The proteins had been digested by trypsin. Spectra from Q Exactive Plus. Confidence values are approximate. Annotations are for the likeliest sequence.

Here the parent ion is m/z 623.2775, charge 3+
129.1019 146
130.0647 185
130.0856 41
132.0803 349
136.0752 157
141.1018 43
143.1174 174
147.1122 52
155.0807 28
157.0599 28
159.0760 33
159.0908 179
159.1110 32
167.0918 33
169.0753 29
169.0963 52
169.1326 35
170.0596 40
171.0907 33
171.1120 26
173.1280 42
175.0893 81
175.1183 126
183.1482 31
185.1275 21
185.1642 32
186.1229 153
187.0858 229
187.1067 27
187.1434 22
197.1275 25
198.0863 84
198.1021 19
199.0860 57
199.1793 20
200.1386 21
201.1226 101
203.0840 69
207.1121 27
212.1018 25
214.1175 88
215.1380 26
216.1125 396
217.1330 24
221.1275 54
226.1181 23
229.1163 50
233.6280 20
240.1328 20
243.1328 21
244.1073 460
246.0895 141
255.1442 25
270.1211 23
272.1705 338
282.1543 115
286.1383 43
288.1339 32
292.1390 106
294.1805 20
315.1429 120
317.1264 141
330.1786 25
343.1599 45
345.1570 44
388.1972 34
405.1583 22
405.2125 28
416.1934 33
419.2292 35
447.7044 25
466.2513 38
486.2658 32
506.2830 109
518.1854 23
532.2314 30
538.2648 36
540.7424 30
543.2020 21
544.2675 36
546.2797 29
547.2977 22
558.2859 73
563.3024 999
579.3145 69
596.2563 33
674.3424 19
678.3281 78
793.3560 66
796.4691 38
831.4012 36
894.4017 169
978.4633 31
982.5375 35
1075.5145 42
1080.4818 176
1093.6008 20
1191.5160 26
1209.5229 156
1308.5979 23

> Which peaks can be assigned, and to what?
175.1183 = y1; 272.1705 = y2; 466.2513 = y3; 233.6280 = y3²⁺; 563.3024 = y4; 282.1543 = y4²⁺; 678.3281 = y5; 793.3560 = y6; 894.4017 = y7; 447.7044 = y7²⁺; 1080.4818 = y8; 540.7424 = y8²⁺; 1209.5229 = y9; 1308.5979 = y10; 244.1073 = b2; 315.1429 = b3; 255.1442 = y2-NH3; 546.2797 = y4-NH3; 532.2314 = y8-NH3²⁺; 1191.5160 = y9-H2O; 596.2563 = y9-H2O²⁺; 543.2020 = b5-NH3; 216.1125 = a2; 175.0893 = int. AM-CO; 186.1229 = int. NV-CO; 201.1226 = int. VE-CO; 203.0840 = int. AM; 214.1175 = int. NV; 229.1163 = int. VE; 246.0895 = int. MN; 270.1211 = int. WT-H2O; 288.1339 = int. WT; 292.1390 = int. PH(+57.02); 317.1264 = int. AMN; 343.1599 = int. NVE; 345.1570 = int. MNV; 416.1934 = int. AMNV; 518.1854 = int. WTDD; 159.0908 = immonium W

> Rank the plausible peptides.
GWAMNVEWTDDPH(+57.02)PR
ID confidence: 90%

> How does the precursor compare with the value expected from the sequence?
From the calculated m/z, 623.2775, an error of -0.1 ppm follows.

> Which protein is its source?
Multifunctional fusion protein (rbcS, Q9TK51), residues 30 to 44.

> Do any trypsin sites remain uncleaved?
Missed sites: 0.

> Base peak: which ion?
m/z 563.3024 is assigned as y4, that is, the last 4 residues (PHPR), charge 1+.